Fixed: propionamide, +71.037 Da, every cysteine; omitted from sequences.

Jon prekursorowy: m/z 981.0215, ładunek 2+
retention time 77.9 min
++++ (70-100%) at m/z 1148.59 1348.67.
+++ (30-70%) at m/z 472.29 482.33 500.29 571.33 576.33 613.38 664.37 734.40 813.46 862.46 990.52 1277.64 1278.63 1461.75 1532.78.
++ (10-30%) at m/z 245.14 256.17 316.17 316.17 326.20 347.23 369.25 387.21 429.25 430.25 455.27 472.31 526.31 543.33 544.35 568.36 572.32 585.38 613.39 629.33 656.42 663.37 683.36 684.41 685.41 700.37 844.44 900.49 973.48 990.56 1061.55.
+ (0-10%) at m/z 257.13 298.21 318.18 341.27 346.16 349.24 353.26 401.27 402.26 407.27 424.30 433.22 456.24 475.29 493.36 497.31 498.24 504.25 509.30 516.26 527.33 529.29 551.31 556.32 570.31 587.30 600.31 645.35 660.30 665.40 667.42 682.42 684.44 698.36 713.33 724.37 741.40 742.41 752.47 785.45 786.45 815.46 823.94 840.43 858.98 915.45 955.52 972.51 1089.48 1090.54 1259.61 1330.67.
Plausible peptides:
  MLALALAESAQQASTQSLK - 0.99
Elemental formula: C83H145N23O29S | Precursor error: -0.8 ppm | Protein match: Rho GTPase-activating protein 32 (ARHGAP32, A7KAX9) | Species: Homo sapiens
Assignments:
b(2)+ 245.14
int. ALA 256.17
int. LAL 298.21
b(3)+ 316.17
y(3)+ 347.23
int. LALA 369.25
b(4)+ 429.25
a(5)+ 472.29
y(4)+ 475.29
b(5)+ 500.29
y(5)+ 576.33
a(6)+ 585.38
b(6)+ 613.38
y(6)-H2O+ 645.35
y(6)+ 663.37
b(7)+ 684.41
y(7)+ 734.40
b(8)+ 813.46
y(8)-H2O+ 844.44
y(17)++ 858.98
y(8)+ 862.46
b(9)+ 900.49
precursor-NH3++ 972.51
y(9)-NH3+ 973.48
y(9)+ 990.52
y(10)+ 1061.55
y(11)+ 1148.59
y(12)-H2O+ 1259.61
y(12)+ 1277.64
y(12)+ isotope 1278.63
y(13)-H2O+ 1330.67
y(13)+ 1348.67
y(14)+ 1461.75
y(15)+ 1532.78

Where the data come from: Sample from Homo sapiens. Conditions of this sample: material: cerebral cortex; clinical group: chronic traumatic encephalopathy; extract: sarkosyl-insoluble fraction. Proteins were proteolysed with trypsin. Which instrument? timsTOF Pro.